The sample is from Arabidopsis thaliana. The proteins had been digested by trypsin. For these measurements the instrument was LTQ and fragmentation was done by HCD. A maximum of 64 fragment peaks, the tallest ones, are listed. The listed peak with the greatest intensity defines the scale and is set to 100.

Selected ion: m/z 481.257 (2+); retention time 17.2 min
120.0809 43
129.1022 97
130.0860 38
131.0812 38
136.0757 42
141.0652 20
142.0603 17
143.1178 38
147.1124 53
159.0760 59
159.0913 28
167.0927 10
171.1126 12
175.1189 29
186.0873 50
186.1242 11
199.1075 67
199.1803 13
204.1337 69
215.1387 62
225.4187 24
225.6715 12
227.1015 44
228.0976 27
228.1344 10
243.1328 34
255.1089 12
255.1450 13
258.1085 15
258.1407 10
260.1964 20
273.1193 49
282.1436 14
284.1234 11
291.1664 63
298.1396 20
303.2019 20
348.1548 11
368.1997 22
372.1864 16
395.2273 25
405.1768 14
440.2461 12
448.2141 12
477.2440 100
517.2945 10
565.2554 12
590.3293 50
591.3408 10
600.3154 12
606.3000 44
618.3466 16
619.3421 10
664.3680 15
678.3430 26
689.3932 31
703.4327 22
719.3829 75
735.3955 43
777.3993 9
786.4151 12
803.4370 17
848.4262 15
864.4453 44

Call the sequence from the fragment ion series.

The 2+ precursor ion, m/z 481.257, has neutral mass 960.499 Da.

Beginning at water plus a proton (19.018), read the y ions from the C-terminus:
y1 147.1124: +128.0946 = K
y2 204.1337: +57.0213 = G
y3 291.1664: +87.0327 = S
y4 477.2440: +186.0776 = W
y5 590.3293: +113.0853 = L/I
y6 689.3932: +99.0639 = V
y7 803.4370: +114.0438 = N
From the last y ion up to MH+: 158.07 = T with the terminal +57.02

The b-ion series, read from the N-terminus, with a start of 1.007 (one proton):
b1 159.0760: +158.0687 = T with the terminal +57.02
b2 273.1193: +114.0433 = N
b3 372.1864: +99.0671 = V

We match the spectrum to (+57.02)-TNVIWSGK, calculated mass 960.503 Da. The mass differences alone cannot distinguish L from I.

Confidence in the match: probable
Explained peaks: 129.1022 y1-H2O; 130.0860 y1-NH3; 131.0812 a1; 147.1124 y1; 159.0760 b1; 159.0913 immonium W; 186.1242 y2-H2O; 204.1337 y2; 255.1089 b2-H2O; 273.1193 b2; 291.1664 y3; 372.1864 b3; 477.2440 y4; 590.3293 y5; 689.3932 y6; 786.4151 y7-NH3; 803.4370 y7